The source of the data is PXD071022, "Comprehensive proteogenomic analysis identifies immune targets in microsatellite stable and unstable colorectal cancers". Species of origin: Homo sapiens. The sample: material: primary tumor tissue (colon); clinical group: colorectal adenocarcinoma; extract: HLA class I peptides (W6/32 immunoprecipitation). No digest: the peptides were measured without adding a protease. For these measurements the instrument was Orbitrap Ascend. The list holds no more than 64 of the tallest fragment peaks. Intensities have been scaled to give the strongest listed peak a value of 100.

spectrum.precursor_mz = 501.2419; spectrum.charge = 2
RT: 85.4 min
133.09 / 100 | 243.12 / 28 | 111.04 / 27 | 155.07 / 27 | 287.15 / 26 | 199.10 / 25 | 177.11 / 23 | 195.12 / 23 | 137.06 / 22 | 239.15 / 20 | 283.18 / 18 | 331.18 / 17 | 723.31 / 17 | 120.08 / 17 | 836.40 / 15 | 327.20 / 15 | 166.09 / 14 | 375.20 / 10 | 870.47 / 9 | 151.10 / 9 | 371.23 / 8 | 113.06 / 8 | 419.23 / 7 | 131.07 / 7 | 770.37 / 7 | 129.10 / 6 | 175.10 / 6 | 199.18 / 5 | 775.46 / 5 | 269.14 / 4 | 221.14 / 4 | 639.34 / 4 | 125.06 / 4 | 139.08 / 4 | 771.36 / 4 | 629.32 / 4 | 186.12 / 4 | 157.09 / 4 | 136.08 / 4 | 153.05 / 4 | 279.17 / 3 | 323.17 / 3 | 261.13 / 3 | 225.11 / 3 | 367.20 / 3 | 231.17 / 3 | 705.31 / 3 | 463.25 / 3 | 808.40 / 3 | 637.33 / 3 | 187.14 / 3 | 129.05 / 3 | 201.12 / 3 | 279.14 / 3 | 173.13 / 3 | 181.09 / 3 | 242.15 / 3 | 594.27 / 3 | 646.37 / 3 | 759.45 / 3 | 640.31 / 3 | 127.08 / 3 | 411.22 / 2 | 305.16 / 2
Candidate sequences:
* GKYGGMELF	0.99
PTMs: none
Formula: C46H68N10O13S
Bonds covered: 4 of 8
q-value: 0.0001
Protein match: Nuclear receptor ROR-gamma (RORC, P51449)
Organism: Homo sapiens
Neutral mass: 1000.469 Da
Stretches of unproven order: G1-K2, Y3-M6
Fragment matches:
* 120.08 = immonium F
* 136.08 = immonium Y
* 166.09 = y(1)
* 186.12 = b(2)
* 279.17 = y(2)
* 331.18 = b(3)-H2O
* 594.27 = b(6)
* 705.31 = b(7)-H2O
* 723.31 = b(7)
* 808.40 = a(8)
* 836.40 = b(8)